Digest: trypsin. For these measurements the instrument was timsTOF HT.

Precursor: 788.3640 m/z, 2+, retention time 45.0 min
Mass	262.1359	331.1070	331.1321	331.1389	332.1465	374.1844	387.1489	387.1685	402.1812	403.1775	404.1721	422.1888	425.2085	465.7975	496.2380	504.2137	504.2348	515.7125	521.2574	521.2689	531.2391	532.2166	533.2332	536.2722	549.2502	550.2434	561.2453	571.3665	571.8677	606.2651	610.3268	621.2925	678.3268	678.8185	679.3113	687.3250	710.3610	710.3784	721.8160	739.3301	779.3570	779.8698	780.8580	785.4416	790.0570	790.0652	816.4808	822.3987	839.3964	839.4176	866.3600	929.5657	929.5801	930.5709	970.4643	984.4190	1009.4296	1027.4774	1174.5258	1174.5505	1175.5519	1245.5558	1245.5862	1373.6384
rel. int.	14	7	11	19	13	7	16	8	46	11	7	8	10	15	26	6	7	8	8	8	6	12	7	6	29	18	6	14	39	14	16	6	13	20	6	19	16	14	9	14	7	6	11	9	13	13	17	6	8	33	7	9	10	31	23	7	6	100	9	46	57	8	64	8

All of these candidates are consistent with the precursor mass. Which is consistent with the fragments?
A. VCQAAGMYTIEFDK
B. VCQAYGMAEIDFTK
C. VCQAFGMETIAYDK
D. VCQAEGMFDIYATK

The peptide is VCQAFGMETIAYDK (C). Matching b and y ions: 7 for A, 6 for B, 16 for C and 8 for D.

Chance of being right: 0.99
Assigned peaks: 262.14 y2; 331.14 b3; 374.18 a4; 402.18 b4; 425.21 y3; 496.24 y4; 521.26 a5; 531.24 b5-H2O; 532.22 b5-NH3; 549.25 b5; 606.27 b6; 678.33 y12-H2O 2+; 678.82 y12-NH3 2+; 687.33 y12 2+; 710.38 y6; 779.36 parent-H2O 2+; 822.40 y7-NH3; 839.42 y7; 866.36 b8; 970.46 y8; 1027.48 y9; 1174.55 y10; 1175.55 y10 13C; 1245.59 y11; 1373.64 y12